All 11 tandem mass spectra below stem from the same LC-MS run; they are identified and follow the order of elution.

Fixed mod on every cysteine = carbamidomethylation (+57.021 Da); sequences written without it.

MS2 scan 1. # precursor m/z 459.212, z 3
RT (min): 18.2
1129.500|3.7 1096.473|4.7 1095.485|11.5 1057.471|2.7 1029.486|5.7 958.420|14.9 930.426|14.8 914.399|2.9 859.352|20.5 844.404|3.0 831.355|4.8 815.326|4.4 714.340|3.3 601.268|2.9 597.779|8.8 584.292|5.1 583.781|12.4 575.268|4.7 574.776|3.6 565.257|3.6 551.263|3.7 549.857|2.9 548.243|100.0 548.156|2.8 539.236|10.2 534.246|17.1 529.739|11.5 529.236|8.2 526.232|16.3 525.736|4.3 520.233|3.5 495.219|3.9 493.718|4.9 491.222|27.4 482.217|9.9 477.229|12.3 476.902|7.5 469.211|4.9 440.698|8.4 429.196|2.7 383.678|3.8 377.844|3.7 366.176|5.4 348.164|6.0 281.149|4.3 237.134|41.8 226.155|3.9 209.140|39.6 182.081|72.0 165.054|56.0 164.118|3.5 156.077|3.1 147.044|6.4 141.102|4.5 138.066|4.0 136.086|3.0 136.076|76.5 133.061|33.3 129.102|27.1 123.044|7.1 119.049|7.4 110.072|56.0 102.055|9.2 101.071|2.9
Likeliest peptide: HVEEDRNTNVY
Assignment confidence: 0.99
Mods: none | Monoisotopic mass: 1374.6164 Da | Intensity explained: 56% | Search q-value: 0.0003 | Order not fixed by the main ion series: H1-V2, D5-R6
Ion assignments:
| m/z | ion |
|---|---|
| 102.055 | imm(E) |
| 110.072 | imm(H) |
| 136.076 | imm(Y) |
| 182.081 | y1 |
| 209.140 | a2 |
| 237.134 | b2 |
| 281.149 | y2 |
| 348.164 | b3-H2O |
| 366.176 | b3 |
| 383.678 | b6^2 |
| 440.698 | b7^2 |
| 482.217 | b8-H2O^2 |
| 491.222 | b8^2 |
| 495.219 | b4 |
| 539.236 | b9-H2O^2 |
| 548.243 | b9^2 |
| 597.779 | b10^2 |
| 1095.485 | b9 |

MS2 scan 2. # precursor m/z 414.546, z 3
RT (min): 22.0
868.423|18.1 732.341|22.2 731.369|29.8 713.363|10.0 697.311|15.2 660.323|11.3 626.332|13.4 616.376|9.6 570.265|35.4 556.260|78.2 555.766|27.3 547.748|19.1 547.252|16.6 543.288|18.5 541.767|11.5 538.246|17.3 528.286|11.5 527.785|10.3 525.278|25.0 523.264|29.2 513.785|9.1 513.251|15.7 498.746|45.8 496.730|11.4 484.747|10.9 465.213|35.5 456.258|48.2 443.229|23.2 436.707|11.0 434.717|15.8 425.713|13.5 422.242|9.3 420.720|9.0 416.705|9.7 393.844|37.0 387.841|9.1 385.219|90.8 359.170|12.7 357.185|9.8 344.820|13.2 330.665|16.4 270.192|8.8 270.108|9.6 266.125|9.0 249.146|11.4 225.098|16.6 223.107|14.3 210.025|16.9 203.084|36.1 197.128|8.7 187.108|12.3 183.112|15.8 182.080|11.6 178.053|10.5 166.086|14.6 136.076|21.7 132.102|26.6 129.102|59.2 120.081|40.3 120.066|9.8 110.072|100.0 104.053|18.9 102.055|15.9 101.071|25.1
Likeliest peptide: RLDASTSHQNL
Assignment confidence: 0.99
Mods: none | Monoisotopic mass: 1240.6160 Da | Intensity explained: 38% | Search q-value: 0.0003 | Order not fixed by the main ion series: R1-L2, T6-S7
Ion assignments:
| m/z | ion |
|---|---|
| 101.071 | imm(Q) |
| 110.072 | imm(H) |
| 132.102 | y1 |
| 270.192 | b2 |
| 357.185 | b7-H2O^2 |
| 385.219 | b3 |
| 425.713 | b8-H2O^2 |
| 434.717 | b8^2 |
| 456.258 | b4 |
| 498.746 | b9^2 |
| 525.278 | b5-H2O |
| 543.288 | b5 |
| 547.252 | b10-NH3^2 |
| 555.766 | b10^2 |
| 713.363 | b7-H2O |
| 731.369 | b7 |
| 868.423 | b8 |

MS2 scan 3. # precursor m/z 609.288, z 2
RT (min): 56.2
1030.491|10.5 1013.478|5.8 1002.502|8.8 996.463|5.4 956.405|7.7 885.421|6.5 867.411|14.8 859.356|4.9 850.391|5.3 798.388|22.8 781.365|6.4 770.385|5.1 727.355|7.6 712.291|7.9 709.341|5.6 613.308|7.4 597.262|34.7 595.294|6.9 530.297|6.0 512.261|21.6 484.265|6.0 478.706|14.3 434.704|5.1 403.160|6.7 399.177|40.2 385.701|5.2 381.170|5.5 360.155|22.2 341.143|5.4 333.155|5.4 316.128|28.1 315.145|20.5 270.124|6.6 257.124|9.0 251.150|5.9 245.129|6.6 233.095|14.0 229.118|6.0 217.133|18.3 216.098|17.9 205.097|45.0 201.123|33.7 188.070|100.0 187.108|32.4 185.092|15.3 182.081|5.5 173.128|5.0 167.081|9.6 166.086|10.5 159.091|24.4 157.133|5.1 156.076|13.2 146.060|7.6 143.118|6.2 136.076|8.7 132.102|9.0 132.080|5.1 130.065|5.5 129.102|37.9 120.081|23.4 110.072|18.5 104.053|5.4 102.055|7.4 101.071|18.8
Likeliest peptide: FNHITNASQW
Assignment confidence: 0.99
Mods: none | Monoisotopic mass: 1216.5625 Da | Intensity explained: 39% | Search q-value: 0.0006 | Order not fixed by the main ion series: F1-H3
Ion assignments:
| m/z | ion |
|---|---|
| 101.071 | imm(Q) |
| 110.072 | imm(H) |
| 120.081 | imm(F) |
| 159.091 | imm(W) |
| 205.097 | y1 |
| 315.145 | y2-H2O |
| 316.128 | y2-NH3 |
| 333.155 | y2 |
| 381.170 | b3-H2O |
| 399.177 | b3 |
| 403.160 | y3-NH3 |
| 434.704 | b8-NH3^2 |
| 484.265 | a4 |
| 512.261 | b4 |
| 595.294 | b5-H2O |
| 613.308 | b5 |
| 709.341 | b6-H2O |
| 727.355 | b6 |
| 781.365 | b7-NH3 |
| 798.388 | b7 |
| 867.411 | b8-H2O |
| 885.421 | b8 |
| 1013.478 | b9 |

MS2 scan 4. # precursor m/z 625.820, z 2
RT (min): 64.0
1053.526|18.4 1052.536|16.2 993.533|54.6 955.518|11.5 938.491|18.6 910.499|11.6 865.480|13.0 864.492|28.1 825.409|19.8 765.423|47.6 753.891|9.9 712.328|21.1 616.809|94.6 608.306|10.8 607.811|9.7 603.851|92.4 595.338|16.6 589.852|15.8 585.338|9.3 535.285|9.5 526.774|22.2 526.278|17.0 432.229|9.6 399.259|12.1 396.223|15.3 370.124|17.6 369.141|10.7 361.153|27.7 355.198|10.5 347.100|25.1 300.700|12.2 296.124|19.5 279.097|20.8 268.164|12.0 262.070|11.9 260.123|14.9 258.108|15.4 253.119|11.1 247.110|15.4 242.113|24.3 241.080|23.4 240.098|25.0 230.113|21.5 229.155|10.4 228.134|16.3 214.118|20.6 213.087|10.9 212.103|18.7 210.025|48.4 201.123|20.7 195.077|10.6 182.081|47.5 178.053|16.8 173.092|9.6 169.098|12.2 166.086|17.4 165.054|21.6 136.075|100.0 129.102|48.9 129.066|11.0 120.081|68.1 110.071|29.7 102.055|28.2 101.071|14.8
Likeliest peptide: QEEVSRIINY
Assignment confidence: 0.99
Mods: none | Monoisotopic mass: 1249.6303 Da | Intensity explained: 42% | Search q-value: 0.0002 | Order not fixed by the main ion series: Q1-E2, S5-I8
Ion assignments:
| m/z | ion |
|---|---|
| 101.071 | a1 |
| 102.055 | imm(E) |
| 136.075 | imm(Y) |
| 182.081 | y1 |
| 228.134 | internal IN |
| 230.113 | a2 |
| 240.098 | b2-H2O |
| 241.080 | b2-NH3 |
| 258.108 | b2 |
| 279.097 | y2-NH3 |
| 296.124 | y2 |
| 369.141 | b3-H2O |
| 370.124 | b3-NH3 |
| 526.278 | b9-H2O^2 |
| 526.774 | b9-NH3^2 |
| 535.285 | b9^2 |
| 712.328 | b6-NH3 |
| 765.423 | y6 |
| 825.409 | b7-NH3 |
| 864.492 | y7 |
| 938.491 | b8-NH3 |
| 955.518 | b8 |
| 993.533 | y8 |
| 1052.536 | b9-NH3 |

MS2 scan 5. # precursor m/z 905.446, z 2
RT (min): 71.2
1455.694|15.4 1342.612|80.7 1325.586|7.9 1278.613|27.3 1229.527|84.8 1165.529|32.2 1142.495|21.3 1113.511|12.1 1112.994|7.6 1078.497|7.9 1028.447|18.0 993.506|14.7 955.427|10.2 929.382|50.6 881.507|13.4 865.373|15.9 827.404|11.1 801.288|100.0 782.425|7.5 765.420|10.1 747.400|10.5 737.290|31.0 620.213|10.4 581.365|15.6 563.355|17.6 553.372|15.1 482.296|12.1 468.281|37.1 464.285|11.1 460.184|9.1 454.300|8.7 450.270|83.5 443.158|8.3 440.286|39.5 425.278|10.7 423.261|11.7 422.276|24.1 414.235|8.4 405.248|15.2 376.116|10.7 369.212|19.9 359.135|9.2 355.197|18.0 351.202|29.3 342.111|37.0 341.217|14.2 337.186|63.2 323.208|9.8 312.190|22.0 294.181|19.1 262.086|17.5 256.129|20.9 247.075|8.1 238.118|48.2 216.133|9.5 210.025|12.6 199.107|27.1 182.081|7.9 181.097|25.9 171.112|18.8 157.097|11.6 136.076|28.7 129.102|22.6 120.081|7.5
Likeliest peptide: VGPTIISNVKPNM(+15.99)TCY
Assignment confidence: 0.99
Mods: oxidation on M13 | Monoisotopic mass: 1808.8801 Da | Intensity explained: 82% | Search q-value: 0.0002 | Order not fixed by the main ion series: V1-G2, P3-T4, P11-M13
Ion assignments:
| m/z | ion |
|---|---|
| 129.102 | a2 |
| 136.076 | imm(Y) |
| 157.097 | b2 |
| 171.112 | internal PT-CO |
| 181.097 | internal PT-H2O |
| 182.081 | y1 |
| 199.107 | internal PT |
| 238.118 | internal GPT-H2O |
| 256.129 | internal GPT |
| 262.086 | internal NM(+15.99) |
| 294.181 | internal PTI-H2O |
| 312.190 | internal PTI |
| 337.186 | b4-H2O |
| 342.111 | y2 |
| 355.197 | b4 |
| 359.135 | internal PNM(+15.99) |
| 369.212 | internal GPTI |
| 414.235 | internal ISNV |
| 425.278 | internal PTII |
| 440.286 | a5 |
| 443.158 | y3 |
| 450.270 | b5-H2O |
| 460.184 | internal PNM(+15.99)T |
| 468.281 | b5 |
| 553.372 | a6 |
| 563.355 | b6-H2O |
| 581.365 | b6 |
| 620.213 | internal PNM(+15.99)TC |
| 737.290 | y6-CH4SO |
| 765.420 | b8-NH3 |
| 801.288 | y6 |
| 827.404 | y14^2 |
| 881.507 | b9 |
| 929.382 | y7 |
| 1028.447 | y8 |
| 1078.497 | y9-CH4SO |
| 1142.495 | y9 |
| 1165.529 | y10-CH4SO |
| 1229.527 | y10 |
| 1278.613 | y11-CH4SO |
| 1325.586 | y11-NH3 |
| 1342.612 | y11 |
| 1455.694 | y12 |

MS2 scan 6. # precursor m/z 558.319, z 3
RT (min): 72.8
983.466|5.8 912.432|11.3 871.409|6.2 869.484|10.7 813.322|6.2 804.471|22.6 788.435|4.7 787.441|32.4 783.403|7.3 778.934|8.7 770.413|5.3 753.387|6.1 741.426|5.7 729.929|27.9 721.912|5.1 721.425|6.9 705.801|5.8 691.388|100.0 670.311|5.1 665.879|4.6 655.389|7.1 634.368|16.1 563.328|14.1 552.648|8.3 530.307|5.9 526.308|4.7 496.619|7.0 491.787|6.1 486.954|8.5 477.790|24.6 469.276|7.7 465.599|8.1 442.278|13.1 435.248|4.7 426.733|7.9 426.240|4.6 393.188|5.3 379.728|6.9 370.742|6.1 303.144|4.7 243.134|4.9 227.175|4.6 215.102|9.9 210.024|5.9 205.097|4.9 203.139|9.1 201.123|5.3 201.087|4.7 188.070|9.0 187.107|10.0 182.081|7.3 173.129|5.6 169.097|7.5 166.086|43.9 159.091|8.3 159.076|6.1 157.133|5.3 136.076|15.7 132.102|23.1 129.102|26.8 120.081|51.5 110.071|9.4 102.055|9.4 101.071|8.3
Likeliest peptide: VDKRLEQLGAQRIF
Assignment confidence: 0.99
Mods: none | Monoisotopic mass: 1671.9420 Da | Intensity explained: 56% | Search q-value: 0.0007 | Order not fixed by the main ion series: R4-E6, Q11-I13
Ion assignments:
| m/z | ion |
|---|---|
| 101.071 | imm(Q) |
| 102.055 | imm(E) |
| 120.081 | imm(F) |
| 166.086 | y1 |
| 187.107 | a2 |
| 215.102 | b2 |
| 243.134 | internal LE |
| 426.240 | b7-H2O^2 |
| 426.733 | b7-NH3^2 |
| 435.248 | b7^2 |
| 486.954 | y12^3 |
| 491.787 | b8^2 |
| 552.648 | prec-NH3^3 |
| 563.328 | y4 |
| 634.368 | y5 |
| 665.879 | y11^2 |
| 691.388 | y6 |
| 729.929 | y12^2 |
| 741.426 | b6 |
| 778.934 | y13-NH3^2 |
| 787.441 | y13^2 |
| 804.471 | y7 |
| 869.484 | b7 |

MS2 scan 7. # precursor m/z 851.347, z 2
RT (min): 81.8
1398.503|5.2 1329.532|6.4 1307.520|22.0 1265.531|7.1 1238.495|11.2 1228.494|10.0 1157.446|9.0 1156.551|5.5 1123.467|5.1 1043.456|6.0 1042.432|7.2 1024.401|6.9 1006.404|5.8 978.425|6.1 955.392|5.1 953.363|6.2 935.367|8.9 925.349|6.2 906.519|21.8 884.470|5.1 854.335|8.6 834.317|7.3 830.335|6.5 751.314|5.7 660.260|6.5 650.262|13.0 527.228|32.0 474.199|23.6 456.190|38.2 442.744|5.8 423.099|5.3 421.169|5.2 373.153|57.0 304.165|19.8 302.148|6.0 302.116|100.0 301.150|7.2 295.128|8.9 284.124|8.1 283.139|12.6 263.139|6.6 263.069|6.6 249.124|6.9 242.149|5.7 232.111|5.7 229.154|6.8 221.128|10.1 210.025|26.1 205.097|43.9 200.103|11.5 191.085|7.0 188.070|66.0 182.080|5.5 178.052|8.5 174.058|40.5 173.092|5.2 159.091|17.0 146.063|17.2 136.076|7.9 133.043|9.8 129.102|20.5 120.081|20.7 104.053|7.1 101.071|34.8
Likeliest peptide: (+42.01)-MQATADSTKM(+15.99)DCVW
Assignment confidence: 0.99
Mods: acetylation on the N-terminus and oxidation on M10 | Monoisotopic mass: 1700.6844 Da | Intensity explained: 60% | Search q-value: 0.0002 | Order not fixed by the main ion series: T8-M10
Ion assignments:
| m/z | ion |
|---|---|
| 101.071 | imm(Q) |
| 104.053 | imm(M) |
| 133.043 | imm(C(cam)) |
| 146.063 | a1 |
| 159.091 | imm(W) |
| 173.092 | internal AT |
| 174.058 | b1 |
| 200.103 | internal QA |
| 205.097 | y1 |
| 263.069 | internal M(+15.99)D |
| 283.139 | internal QAT-H2O |
| 301.150 | internal QAT |
| 302.116 | b2 |
| 304.165 | y2 |
| 373.153 | b3 |
| 423.099 | internal M(+15.99)DC |
| 456.190 | b4-H2O |
| 474.199 | b4 |
| 527.228 | b5-H2O |
| 660.260 | b6 |
| 830.335 | b8-H2O |
| 955.392 | y7 |
| 978.425 | y8-CH4SO |
| 1042.432 | y8 |
| 1123.467 | b10 |
| 1157.446 | y9 |
| 1228.494 | y10 |
| 1238.495 | b11 |
| 1329.532 | y11 |

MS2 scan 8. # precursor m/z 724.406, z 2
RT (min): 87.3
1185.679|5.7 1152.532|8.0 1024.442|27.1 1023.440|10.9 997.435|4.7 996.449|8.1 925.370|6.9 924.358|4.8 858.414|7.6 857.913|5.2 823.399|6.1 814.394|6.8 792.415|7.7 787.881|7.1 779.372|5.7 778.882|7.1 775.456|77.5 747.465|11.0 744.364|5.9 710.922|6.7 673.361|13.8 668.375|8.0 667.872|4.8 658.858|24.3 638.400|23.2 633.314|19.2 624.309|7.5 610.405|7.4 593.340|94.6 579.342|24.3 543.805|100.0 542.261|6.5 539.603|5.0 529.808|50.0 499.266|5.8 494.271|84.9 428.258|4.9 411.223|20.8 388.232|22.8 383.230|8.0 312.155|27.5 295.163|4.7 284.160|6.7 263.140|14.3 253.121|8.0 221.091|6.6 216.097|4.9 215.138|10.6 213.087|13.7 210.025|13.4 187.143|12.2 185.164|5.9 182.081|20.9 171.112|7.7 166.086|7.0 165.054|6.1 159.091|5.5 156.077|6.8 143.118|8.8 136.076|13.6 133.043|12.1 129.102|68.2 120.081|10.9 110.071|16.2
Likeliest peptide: RLASPIHPDVVML
Assignment confidence: 0.99
Mods: none | Monoisotopic mass: 1446.8017 Da | Intensity explained: 53% | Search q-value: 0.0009 | Order not fixed by the main ion series: R1-S4, P5-I6, P8-D9
Ion assignments:
| m/z | ion |
|---|---|
| 110.071 | imm(H) |
| 213.087 | internal PD |
| 263.140 | y2 |
| 312.155 | internal PDV |
| 388.232 | b7^2 |
| 411.223 | internal PDVV |
| 428.258 | b4 |
| 494.271 | b9^2 |
| 542.261 | internal PDVVM |
| 543.805 | b10^2 |
| 593.340 | b11^2 |
| 610.405 | a6 |
| 638.400 | b6 |
| 658.858 | b12^2 |
| 673.361 | y6 |
| 747.465 | a7 |
| 775.456 | b7 |
| 792.415 | y7-H2O |
| 1185.679 | b11 |

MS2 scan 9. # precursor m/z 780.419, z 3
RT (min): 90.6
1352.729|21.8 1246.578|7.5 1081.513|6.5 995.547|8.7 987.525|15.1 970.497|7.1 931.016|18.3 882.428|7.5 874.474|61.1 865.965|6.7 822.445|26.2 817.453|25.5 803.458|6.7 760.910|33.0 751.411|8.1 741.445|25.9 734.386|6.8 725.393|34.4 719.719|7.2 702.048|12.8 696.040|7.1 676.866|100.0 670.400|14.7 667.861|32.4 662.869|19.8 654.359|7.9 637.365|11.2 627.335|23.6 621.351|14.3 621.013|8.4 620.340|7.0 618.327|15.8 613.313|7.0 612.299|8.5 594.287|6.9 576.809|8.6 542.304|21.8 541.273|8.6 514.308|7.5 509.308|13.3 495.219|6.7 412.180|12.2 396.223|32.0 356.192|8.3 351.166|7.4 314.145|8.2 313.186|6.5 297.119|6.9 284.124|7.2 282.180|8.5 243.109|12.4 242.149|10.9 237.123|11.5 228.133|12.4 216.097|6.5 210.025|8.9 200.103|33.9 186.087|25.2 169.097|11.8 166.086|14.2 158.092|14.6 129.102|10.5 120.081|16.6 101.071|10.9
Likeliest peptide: RASNIKAPGEQTVPALNLQNAF
Assignment confidence: 0.99
Mods: none | Monoisotopic mass: 2338.2393 Da | Intensity explained: 71% | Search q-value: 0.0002 | Order not fixed by the main ion series: R1-S3, N4-I5, A7-Q11
Ion assignments:
| m/z | ion |
|---|---|
| 101.071 | imm(Q) |
| 120.081 | imm(F) |
| 158.092 | b3^2 |
| 166.086 | y1 |
| 169.097 | internal AP |
| 186.087 | internal NA |
| 228.133 | internal NI |
| 237.123 | y2 |
| 242.149 | internal LQ |
| 243.109 | internal QN |
| 282.180 | internal PAL |
| 284.124 | internal PGE |
| 314.145 | internal QNA |
| 351.166 | y3 |
| 356.192 | internal NLQ |
| 396.223 | internal PALN |
| 412.180 | internal PGEQ |
| 509.308 | internal PALNL |
| 514.308 | a5 |
| 542.304 | b5 |
| 576.809 | b11^2 |
| 612.299 | internal PGEQTV |
| 618.327 | b12-H2O^2 |
| 627.335 | b12^2 |
| 637.365 | internal PALNLQ |
| 667.861 | b13-H2O^2 |
| 670.400 | b6 |
| 676.866 | b13^2 |
| 725.393 | b14^2 |
| 760.910 | b15^2 |
| 817.453 | b16^2 |
| 865.965 | b17-NH3^2 |
| 874.474 | b17^2 |
| 931.016 | b18^2 |
| 970.497 | y9-NH3 |
| 987.525 | y9 |
| 1352.729 | b13 |

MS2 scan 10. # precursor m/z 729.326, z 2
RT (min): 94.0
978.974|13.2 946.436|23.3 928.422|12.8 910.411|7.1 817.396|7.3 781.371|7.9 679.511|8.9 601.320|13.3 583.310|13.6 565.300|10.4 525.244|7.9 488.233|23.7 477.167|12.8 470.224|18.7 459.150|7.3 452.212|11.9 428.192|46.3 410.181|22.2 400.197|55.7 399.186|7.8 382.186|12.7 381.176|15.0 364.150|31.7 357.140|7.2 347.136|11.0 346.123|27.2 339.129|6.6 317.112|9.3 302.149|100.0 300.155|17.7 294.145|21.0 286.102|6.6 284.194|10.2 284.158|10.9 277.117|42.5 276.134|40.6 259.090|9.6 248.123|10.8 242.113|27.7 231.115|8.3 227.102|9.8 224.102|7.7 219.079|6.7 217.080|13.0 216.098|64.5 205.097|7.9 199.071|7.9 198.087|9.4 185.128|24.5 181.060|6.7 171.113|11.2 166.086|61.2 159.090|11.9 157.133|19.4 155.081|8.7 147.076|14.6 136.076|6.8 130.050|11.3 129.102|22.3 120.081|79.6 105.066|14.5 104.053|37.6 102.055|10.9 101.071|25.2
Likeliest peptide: LADSTLSEEMSQF
Assignment confidence: 0.99
Mods: none | Monoisotopic mass: 1456.6392 Da | Intensity explained: 47% | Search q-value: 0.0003 | Order not fixed by the main ion series: L1-A2, S4-T5, S7-E8
Ion assignments:
| m/z | ion |
|---|---|
| 101.071 | imm(Q) |
| 102.055 | imm(E) |
| 104.053 | imm(M) |
| 120.081 | imm(F) |
| 157.133 | a2 |
| 166.086 | y1 |
| 185.128 | b2 |
| 276.134 | y2-H2O |
| 277.117 | y2-NH3 |
| 294.145 | y2 |
| 300.155 | b3 |
| 346.123 | internal SEE |
| 347.136 | internal MSQ |
| 364.150 | y3-NH3 |
| 381.176 | y3 |
| 470.224 | b5-H2O |
| 477.167 | internal SEEM |
| 488.233 | b5 |
| 583.310 | b6-H2O |
| 601.320 | b6 |
| 817.396 | b8 |
| 928.422 | b9-H2O |
| 946.436 | b9 |

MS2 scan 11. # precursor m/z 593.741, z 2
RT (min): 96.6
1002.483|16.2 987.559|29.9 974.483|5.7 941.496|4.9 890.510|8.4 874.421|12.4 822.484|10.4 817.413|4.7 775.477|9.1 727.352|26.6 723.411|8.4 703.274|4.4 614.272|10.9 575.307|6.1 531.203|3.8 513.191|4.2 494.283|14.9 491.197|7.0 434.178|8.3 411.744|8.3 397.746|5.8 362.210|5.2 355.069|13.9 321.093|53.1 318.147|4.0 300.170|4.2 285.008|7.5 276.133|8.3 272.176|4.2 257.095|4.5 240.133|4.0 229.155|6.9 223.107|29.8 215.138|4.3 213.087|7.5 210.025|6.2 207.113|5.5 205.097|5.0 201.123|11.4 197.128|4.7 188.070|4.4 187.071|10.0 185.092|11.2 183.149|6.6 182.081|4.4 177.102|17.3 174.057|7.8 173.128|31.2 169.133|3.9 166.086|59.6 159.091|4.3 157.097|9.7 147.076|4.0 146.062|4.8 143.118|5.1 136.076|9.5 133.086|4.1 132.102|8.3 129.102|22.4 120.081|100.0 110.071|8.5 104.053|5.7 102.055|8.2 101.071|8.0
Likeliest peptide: (+42.01)-MM(+15.99)LGTEGGEGF
Assignment confidence: 0.95
Alternatives: (+42.01)-M(+15.99)MLGTEGGEGF (confidence 0.05)
Too few site-determining ions to place the modification firmly.
Mods: acetylation on the N-terminus and oxidation on M2 | Monoisotopic mass: 1185.4682 Da | Intensity explained: 40% | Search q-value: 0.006 | Order not fixed by the main ion series: T5-E9
Ion assignments for the first candidate:
| m/z | ion |
|---|---|
| 102.055 | imm(E) |
| 104.053 | imm(M) |
| 120.081 | imm(F) |
| 146.062 | a1 |
| 166.086 | y1 |
| 174.057 | b1 |
| 205.097 | y2-H2O |
| 223.107 | y2 |
| 257.095 | b2-CH4SO |
| 318.147 | internal M(+15.99)LG |
| 321.093 | b2 |
| 434.178 | b3 |
| 491.197 | b4 |
| 703.274 | b6-H2O |

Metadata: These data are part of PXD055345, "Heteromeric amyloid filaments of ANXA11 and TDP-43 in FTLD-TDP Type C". The material is from Homo sapiens. Sample details: material: prefrontal cortex, sarkosyl-insoluble filament extract; clinical group: FTLD-TDP type C; extract: sarkosyl-insoluble, chymotrypsin digest; fraction: 1. The enzyme used for digestion was chymotrypsin. MS/MS on Q Exactive Plus, fragmentation by HCD.